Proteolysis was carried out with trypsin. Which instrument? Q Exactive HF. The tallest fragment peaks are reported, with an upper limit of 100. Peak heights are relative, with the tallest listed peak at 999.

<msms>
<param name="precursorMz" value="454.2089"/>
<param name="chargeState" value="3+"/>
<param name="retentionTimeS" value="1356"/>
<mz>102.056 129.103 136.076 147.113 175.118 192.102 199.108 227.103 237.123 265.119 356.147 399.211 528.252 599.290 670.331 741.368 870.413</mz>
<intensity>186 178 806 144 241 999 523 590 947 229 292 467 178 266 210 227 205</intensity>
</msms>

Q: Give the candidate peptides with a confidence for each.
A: YTPEEAAAESHR (very strong)

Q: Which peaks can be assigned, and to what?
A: 175.118 -> y1; 399.211 -> y3; 528.252 -> y4; 599.290 -> y5; 670.331 -> y6; 741.368 -> y7; 870.413 -> y8; 265.119 -> b2; 237.123 -> a2; 199.108 -> int(TP); 227.103 -> int(PE); 356.147 -> int(PEE); 102.056 -> imm(E); 136.076 -> imm(Y)

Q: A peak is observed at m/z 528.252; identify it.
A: The peak at m/z 528.252 comes from y4, that is, the last 4 residues (ESHR), charge 1+.